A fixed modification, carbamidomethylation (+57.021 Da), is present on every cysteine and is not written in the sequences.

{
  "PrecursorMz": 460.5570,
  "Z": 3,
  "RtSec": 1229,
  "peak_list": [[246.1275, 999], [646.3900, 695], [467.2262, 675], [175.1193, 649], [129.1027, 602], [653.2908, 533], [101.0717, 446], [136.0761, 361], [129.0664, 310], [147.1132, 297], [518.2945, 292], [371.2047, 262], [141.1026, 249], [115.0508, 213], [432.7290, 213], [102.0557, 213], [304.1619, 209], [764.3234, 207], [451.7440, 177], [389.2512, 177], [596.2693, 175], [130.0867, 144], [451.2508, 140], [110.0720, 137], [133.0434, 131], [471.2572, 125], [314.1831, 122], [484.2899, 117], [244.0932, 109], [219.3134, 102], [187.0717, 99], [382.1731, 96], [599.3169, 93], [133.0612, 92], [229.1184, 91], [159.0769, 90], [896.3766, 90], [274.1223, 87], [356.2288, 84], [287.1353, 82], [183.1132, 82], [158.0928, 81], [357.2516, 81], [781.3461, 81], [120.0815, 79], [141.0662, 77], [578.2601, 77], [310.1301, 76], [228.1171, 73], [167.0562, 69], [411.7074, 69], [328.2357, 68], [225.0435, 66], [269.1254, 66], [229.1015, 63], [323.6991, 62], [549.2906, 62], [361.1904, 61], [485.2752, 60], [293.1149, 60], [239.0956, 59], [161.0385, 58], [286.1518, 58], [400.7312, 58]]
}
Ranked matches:
  GAK[GG]LDQGEYER (99%)
Modifications: a diglycine remnant of ubiquitin on K3 | Chemical formula: C57H90N18O22 | Precursor error: +1.1 ppm | Bond coverage: 9 of 10 | Protein: Ankyrin repeat and IBR domain-containing protein 1 (ANKIB1, Q9P2G1) | Location: 125-135 | Protein's organism: Homo sapiens | Neutral mass: 1378.649 Da
Ion assignments: a2 at 101.0717 | imm(E) at 102.0557 | b2 at 129.0664 | imm(Y) at 136.0761 | y1-NH3 at 158.0928 | y1 at 175.1193 | y2-H2O at 286.1518 | y2-NH3 at 287.1353 | y2 at 304.1619 | b3 at 371.2047 | y6-H2O(2+) at 382.1731 | y3 at 467.2262 | internal K[GG]LD at 471.2572 | b4 at 484.2899 | y4-H2O at 578.2601 | y4 at 596.2693 | b5 at 599.3169 | y5 at 653.2908 | y6-NH3 at 764.3234 | y6 at 781.3461 | y7 at 896.3766

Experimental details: The sample was taken from Homo sapiens. Sample conditions: strain: U2OS; material: cells; treatment: MG132 (proteasome inhibitor); dose: 10 µM; time: 4 h; medium: DMEM with 10% fetal bovine serum; extract: diGly (K-ε-GG) antibody enrichment; fraction: pool P1. The digestion used trypsin. Instrument and fragmentation method: Q Exactive, HCD.